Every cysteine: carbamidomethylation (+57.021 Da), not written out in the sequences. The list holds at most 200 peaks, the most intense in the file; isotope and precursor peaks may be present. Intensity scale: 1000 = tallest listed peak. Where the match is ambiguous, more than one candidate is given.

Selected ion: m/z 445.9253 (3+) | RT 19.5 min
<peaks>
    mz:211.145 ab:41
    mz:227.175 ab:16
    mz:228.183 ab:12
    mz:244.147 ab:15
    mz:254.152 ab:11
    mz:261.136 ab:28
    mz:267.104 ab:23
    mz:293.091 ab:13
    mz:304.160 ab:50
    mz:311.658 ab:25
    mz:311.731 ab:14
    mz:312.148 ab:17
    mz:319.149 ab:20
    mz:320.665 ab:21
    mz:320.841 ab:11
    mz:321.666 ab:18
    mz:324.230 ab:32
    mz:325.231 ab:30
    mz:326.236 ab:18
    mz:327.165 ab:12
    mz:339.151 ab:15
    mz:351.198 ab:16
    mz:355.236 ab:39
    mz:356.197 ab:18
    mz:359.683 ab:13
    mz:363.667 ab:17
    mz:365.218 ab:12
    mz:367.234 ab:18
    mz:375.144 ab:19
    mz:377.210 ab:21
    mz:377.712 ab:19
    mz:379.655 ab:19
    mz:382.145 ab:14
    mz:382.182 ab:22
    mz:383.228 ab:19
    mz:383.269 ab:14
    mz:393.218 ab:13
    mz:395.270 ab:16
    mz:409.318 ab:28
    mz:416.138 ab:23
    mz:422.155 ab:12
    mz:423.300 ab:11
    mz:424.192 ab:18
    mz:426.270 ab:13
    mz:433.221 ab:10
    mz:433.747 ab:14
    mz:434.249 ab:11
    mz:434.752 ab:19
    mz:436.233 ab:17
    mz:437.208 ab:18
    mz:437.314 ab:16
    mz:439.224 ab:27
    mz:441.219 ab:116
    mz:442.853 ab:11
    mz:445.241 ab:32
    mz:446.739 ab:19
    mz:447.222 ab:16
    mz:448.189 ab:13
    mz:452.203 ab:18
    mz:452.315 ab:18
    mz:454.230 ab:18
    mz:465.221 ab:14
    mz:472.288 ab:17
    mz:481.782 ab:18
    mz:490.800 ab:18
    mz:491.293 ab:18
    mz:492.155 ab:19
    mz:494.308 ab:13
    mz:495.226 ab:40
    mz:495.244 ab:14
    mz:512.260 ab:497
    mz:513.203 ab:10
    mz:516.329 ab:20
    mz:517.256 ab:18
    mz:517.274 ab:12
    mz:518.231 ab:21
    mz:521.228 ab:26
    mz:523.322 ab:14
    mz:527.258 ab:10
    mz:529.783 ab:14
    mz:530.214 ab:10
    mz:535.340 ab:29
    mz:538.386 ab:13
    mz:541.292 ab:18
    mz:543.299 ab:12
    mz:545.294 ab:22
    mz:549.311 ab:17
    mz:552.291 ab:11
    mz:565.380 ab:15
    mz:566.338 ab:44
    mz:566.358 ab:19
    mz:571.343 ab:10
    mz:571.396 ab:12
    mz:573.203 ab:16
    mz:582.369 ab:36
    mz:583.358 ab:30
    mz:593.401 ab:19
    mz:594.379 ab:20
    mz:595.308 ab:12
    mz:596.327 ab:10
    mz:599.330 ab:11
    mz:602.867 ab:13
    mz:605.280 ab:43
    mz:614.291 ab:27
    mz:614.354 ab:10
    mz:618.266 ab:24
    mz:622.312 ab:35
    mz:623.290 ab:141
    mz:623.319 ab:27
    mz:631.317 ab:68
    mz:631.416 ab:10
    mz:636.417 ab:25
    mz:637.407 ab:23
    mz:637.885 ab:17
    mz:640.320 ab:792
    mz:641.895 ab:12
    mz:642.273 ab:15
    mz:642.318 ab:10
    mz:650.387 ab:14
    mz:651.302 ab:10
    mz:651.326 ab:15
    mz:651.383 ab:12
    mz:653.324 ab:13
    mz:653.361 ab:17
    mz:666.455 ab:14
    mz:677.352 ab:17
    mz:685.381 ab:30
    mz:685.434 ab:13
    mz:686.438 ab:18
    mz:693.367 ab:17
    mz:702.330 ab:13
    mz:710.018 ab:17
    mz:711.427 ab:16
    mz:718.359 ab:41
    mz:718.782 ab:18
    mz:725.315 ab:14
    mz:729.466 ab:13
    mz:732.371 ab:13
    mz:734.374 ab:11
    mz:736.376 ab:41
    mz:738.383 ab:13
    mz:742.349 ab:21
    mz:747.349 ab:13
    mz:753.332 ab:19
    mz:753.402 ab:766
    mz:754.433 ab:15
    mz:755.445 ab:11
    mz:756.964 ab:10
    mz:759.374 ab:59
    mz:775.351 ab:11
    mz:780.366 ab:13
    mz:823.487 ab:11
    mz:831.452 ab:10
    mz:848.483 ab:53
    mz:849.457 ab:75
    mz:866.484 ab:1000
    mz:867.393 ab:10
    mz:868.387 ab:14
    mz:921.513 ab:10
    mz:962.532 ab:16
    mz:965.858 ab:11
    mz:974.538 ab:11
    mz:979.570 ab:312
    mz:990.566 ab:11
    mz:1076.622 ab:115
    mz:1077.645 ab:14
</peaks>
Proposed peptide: MKPILLQAHER
Probability: 99%
Formula: C59H102N18O15S | Theoretical neutral mass: 1334.7493 Da | Precursor error: +3.6 ppm | Explained intensity: 66% | Bonds covered: 9 of 10 | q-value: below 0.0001 | Order not shown by the fragments: E10-R11
Peak assignments: 211.145 -> internal PI | 227.175 -> internal IL | 304.160 -> y2 | 311.658 -> y5-H2O^2 | 312.148 -> y5-NH3^2 | 320.665 -> y5^2 | 324.230 -> internal PIL | 355.236 -> internal LLQ | 377.210 -> y6^2 | 377.712 -> y6^2 isotope | 424.192 -> y3-NH3 | 426.270 -> internal LLQA | 433.747 -> y7^2 | 434.249 -> y7^2 isotope | 437.314 -> internal PILL | 441.219 -> y3 | 481.782 -> y8-NH3^2 | 495.226 -> y4-NH3 | 512.260 -> y4 | 566.338 -> b5-NH3 | 583.358 -> b5 | 602.867 -> y10^2 | 622.312 -> y5-H2O | 623.290 -> y5-NH3 | 623.319 -> y5-H2O isotope | 640.320 -> y5 | 736.376 -> y6-NH3 | 753.402 -> y6 | 848.483 -> y7-H2O | 849.457 -> y7-NH3 | 866.484 -> y7 | 962.532 -> y8-NH3 | 979.570 -> y8 | 1076.622 -> y9

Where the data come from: The biological source of the sample is Adineta vaga. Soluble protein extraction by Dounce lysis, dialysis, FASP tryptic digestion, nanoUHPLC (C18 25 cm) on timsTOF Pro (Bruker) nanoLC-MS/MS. Experimental condition: material: whole animal soluble protein extract. Enzymatic digestion was performed using trypsin. The experiment used timsTOF Pro as its mass spectrometer.